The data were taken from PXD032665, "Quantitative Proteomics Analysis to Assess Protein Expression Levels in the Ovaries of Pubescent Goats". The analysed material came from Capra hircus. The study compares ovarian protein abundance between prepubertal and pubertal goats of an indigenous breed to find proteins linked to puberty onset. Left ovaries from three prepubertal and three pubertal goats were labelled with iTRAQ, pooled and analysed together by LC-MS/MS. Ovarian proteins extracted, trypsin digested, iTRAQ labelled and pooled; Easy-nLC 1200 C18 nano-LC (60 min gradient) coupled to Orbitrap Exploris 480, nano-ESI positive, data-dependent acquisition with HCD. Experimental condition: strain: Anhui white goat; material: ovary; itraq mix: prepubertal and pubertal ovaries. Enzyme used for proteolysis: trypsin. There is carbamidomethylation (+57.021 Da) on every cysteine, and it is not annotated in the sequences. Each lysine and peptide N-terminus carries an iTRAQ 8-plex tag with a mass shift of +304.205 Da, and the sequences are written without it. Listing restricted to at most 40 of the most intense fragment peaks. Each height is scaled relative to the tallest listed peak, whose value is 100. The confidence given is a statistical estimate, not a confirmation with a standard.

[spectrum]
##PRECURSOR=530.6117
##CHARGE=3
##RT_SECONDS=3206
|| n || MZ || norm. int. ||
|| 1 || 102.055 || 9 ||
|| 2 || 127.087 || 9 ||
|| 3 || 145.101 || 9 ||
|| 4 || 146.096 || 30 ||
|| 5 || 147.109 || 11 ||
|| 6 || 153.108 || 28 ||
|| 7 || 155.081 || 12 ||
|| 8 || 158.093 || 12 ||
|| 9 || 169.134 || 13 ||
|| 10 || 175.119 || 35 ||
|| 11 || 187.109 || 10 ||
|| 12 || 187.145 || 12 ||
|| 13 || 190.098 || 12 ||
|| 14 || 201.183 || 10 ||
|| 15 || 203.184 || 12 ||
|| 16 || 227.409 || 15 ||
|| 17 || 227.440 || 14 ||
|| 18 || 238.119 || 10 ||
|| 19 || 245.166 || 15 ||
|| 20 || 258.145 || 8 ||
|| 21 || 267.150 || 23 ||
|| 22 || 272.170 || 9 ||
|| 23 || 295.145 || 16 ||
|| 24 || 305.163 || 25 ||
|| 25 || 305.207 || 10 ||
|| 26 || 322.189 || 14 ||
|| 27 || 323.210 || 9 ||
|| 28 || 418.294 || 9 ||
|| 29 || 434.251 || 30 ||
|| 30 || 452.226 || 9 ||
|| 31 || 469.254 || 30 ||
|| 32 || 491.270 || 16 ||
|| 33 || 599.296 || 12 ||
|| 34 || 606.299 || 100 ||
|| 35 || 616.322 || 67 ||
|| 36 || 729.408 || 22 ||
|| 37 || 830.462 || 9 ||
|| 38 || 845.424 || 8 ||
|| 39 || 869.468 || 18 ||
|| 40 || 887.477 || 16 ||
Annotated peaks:
imm(E) 102.055
internal PG-CO 127.087
internal PG 155.081
y1-NH3 158.093
y1 175.119
internal FF-CO 267.150
internal FF 295.145
y2-NH3 305.163
y2 322.189
b1 434.251
y3-NH3 452.226
y3 469.254
b2 491.270
y4-NH3 599.296
b3 606.299
y4 616.322
y5 729.408
y6 830.462
y7-H2O 869.468
y7 887.477
Interpretation: EGDPGTIFFFR, firm, 99%
Molecular formula: C68[13C]7H108N17[15N]O20; Theoretical neutral mass: 1588.8192 Da; Share of listed intensity explained: 65%; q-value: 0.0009; Order not fixed by the main ion series: none